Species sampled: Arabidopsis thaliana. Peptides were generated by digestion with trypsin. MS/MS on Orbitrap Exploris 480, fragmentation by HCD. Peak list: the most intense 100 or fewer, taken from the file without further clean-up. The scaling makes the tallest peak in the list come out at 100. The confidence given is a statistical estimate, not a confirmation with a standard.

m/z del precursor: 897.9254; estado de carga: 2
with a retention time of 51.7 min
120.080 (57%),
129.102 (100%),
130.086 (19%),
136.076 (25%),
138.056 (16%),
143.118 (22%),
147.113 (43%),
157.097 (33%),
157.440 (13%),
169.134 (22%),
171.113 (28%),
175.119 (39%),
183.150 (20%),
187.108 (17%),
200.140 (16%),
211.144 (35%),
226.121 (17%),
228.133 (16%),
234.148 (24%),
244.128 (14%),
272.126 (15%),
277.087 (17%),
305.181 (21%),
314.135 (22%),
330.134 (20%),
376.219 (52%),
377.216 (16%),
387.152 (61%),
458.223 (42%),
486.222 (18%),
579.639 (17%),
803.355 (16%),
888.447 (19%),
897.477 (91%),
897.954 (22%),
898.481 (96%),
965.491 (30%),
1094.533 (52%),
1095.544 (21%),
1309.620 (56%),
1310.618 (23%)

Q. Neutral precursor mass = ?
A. 1793.836 Da, which is the difference m/z − 1.00728 multiplied by 2.

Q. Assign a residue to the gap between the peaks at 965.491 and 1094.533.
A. Peak-to-peak difference 129.042; matches glutamate (E), residue mass 129.043.

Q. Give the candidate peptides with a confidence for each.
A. GVDDVSQEFDDLVAASK
Reliability: firm, 99%

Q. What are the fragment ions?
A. 147.113 = y1; 305.181 = y3; 376.219 = y4; 965.491 = y9; 1094.533 = y10; 1309.620 = y12; 157.097 = b2; 272.126 = b3; 387.152 = b4; 486.222 = b5; 130.086 = y1-NH3; 129.102 = a2; 244.128 = a3; 458.223 = a5; 143.118 = int(VA-CO); 171.113 = int(VA); 187.108 = int(VS); 120.080 = Imm-F; 1095.544 = y10 iso1; 1310.618 = y12 iso1